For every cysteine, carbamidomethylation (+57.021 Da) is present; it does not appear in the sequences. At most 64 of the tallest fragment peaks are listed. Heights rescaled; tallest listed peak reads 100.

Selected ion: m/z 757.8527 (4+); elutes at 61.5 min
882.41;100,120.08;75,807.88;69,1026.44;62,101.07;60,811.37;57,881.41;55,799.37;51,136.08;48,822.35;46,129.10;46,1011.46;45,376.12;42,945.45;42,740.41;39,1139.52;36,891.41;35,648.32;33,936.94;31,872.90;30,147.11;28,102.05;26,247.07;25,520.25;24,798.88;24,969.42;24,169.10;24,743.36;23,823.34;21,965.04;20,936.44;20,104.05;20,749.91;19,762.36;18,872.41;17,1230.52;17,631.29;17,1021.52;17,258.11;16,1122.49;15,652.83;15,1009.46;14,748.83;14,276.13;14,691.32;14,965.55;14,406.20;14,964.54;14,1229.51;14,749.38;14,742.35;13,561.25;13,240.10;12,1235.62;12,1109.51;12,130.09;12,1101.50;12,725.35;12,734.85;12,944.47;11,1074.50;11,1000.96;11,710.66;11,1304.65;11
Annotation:
147.11  y1
520.25  y4
648.32  y5
811.37  y6
882.41  y7
1011.46  y8
1139.52  y9
743.36  b12++
807.88  b13++
881.41  b14++
945.45  b15++
1009.46  b16++
1109.51  b18++
129.10  y1-H2O
130.09  y1-NH3
631.29  y5-NH3
1122.49  y9-NH3
561.25  y9-H2O++
120.08  b2-H2O++
725.35  b6-NH3
734.85  b12-NH3++
798.88  b13-H2O++
799.37  b13-NH3++
872.41  b14-H2O++
872.90  b14-NH3++
936.44  b15-H2O++
936.94  b15-NH3++
1000.96  b16-NH3++
101.07  a1
240.10  int. QE-H2O
247.07  int. DM
258.11  int. QE
276.13  int. FQ
102.05  imm. E
104.05  imm. M
136.08  imm. Y
Possible identities: {"QKELQDMAQRQEEFQQEAYQNMQK": "fairly high"}
Precursor error: +0.1 ppm | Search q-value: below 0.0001 | Protein: OmpH family outer membrane protein (DWX27_18275, A0AAQ0RRN4) | Protein's organism: Bacteroides intestinalis | Measured neutral mass: 3027.382 Da | Order not fixed by the main ion series: Q1-E12, N21-Q23

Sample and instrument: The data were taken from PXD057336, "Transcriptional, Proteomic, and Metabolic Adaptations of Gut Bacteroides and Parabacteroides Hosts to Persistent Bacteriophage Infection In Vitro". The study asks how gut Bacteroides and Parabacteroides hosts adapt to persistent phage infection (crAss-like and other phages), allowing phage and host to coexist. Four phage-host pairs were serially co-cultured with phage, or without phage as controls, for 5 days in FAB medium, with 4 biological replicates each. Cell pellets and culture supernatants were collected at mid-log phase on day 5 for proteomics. Enzyme: trypsin. The instrument in this experiment was Orbitrap Exploris 480; ions were fragmented by HCD.